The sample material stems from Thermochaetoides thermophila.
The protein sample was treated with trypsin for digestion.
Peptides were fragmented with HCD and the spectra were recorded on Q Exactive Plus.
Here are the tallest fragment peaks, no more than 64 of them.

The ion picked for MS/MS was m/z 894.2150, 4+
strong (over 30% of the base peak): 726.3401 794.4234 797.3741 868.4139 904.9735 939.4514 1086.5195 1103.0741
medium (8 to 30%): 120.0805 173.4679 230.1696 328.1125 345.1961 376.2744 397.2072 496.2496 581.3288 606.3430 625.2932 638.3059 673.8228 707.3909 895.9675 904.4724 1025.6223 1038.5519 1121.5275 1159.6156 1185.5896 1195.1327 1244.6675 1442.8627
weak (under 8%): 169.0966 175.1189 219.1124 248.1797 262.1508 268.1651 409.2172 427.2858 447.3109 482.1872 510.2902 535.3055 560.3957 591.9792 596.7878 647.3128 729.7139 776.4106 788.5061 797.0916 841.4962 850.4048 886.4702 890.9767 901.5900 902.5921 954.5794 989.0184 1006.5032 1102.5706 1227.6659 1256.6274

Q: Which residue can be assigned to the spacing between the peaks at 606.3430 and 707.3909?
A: Subtraction gives 101.0479, which matches the residue mass of threonine (T) (101.0477).

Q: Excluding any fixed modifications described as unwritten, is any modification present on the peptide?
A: Yes; a TMT 6/10/11-plex tag on the N-terminus and a TMT 6/10/11-plex tag on K14.

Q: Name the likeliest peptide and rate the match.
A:
  [+229.1629]-SAFATSPDDATASK[+229.1629]PAVELAVFAAATESFSR - 99%

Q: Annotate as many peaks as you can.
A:
- 120.0805: imm(F)
- 169.0966: int(PA)
- 175.1189: y1
- 219.1124: int(AF)
- 230.1696: cleaved tag
- 262.1508: y2
- 268.1651: int(PAV)
- 328.1125: int(PDD)
- 397.2072: int(PAVE)
- 409.2172: y3
- 496.2496: y4
- 510.2902: int(PAVEL)
- 535.3055: b3
- 581.3288: int(PAVELA)
- 606.3430: b4
- 625.2932: y5
- 707.3909: b5
- 726.3401: y6
- 776.4106: b6-18
- 794.4234: b6
- 797.3741: y7
- 850.4048: y8-18
- 868.4139: y8
- 895.9675: b14-18(2+)
- 904.9735: b14(2+)
- 939.4514: y9
- 989.0184: b16(2+)
- 1006.5032: b8
- 1038.5519: b17(2+)
- 1086.5195: y10
- 1103.0741: b18(2+)
- 1121.5275: b9
- 1159.6156: b19(2+)
- 1185.5896: y11
- 1195.1327: b20(2+)
- 1244.6675: b21(2+)
- 1256.6274: y12